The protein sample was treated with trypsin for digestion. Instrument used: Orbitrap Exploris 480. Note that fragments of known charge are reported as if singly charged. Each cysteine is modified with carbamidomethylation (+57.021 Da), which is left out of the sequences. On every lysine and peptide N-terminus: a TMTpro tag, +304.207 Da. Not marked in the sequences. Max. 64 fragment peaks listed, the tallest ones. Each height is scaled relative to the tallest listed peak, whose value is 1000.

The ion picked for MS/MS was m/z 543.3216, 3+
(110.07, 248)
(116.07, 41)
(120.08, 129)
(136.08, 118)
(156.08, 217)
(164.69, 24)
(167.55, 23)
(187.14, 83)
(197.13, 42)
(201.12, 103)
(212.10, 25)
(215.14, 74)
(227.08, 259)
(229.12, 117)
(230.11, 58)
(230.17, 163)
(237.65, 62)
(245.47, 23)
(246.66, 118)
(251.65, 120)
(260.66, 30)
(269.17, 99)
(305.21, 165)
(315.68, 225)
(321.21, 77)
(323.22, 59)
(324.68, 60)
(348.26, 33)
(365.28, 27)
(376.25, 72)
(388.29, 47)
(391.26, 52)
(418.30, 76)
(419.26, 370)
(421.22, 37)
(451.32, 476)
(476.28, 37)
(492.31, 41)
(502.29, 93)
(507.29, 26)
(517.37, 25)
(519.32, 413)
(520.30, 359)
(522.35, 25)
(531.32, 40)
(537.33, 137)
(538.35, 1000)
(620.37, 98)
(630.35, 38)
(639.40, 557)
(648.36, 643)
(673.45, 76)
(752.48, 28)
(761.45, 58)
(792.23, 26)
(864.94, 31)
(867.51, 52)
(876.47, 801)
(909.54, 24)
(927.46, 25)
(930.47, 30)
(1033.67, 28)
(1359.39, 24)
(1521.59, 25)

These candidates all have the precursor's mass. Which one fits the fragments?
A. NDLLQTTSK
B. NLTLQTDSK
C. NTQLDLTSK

C - NTQLDLTSK. Count of matched b and y ions: 4 for A, 3 for B and 10 for C.

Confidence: firm, 99%
Assigned peaks: 538.35: y2, 876.47: b5, 648.36: b3, 639.40: y3, 451.32: y1, 419.26: b1, 520.30: b2, 305.21: intact tag, 229.12: internal LD, 201.12: internal LD-CO, 620.37: a3, 502.29: b2-H2O, 187.14: internal LT-CO, 215.14: internal LT, 230.11: internal TQ, 761.45: b4, 867.51: y5, 391.26: a1, 197.13: internal LT-H2O, 492.31: a2, 630.35: b3-H2O, 752.48: y4, 212.10: internal TQ-H2O